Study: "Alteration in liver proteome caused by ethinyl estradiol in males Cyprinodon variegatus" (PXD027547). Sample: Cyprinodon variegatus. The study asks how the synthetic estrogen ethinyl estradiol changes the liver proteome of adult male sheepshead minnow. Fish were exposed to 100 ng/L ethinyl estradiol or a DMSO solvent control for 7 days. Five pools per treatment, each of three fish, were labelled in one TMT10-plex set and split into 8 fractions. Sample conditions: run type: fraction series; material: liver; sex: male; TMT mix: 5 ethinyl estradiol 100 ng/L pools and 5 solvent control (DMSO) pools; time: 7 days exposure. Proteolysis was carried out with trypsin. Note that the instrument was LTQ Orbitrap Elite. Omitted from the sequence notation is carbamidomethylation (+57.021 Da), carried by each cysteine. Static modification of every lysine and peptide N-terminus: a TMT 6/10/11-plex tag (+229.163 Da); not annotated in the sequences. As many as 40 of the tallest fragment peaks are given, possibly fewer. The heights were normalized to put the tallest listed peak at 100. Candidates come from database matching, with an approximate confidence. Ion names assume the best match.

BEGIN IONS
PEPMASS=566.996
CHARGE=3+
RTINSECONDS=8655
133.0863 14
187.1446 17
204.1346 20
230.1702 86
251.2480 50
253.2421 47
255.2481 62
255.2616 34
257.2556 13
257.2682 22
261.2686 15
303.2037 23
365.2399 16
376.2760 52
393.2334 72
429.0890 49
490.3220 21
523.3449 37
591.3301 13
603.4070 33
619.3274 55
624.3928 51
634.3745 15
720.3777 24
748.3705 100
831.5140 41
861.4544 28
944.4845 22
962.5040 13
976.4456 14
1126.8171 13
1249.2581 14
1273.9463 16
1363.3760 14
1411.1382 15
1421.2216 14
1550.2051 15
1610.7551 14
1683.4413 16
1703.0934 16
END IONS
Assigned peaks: 230.1702: tag ion, 365.2399: a1, 376.2760: y1, 393.2334: b1, 523.3449: y2, 591.3301: a3, 619.3274: b3, 624.3928: y3, 720.3777: a4, 748.3705: b4, 861.4544: b5, 944.4845: b6-H2O, 962.5040: b6
Best candidate: YPEELTLTFK
P(correct): 99%
Modified residues: only the fixed ones; Theoretical neutral mass: 1697.9646 Da; Share of listed intensity explained: 47%; Bonds covered: 8 of 9; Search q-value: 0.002; Source protein: Eukaryotic translation elongation factor 1 gamma (A0A3Q2GQB4); Position in protein: 306-315; Neutral mass: 1697.966 Da; Stretches of unproven order: P2-E3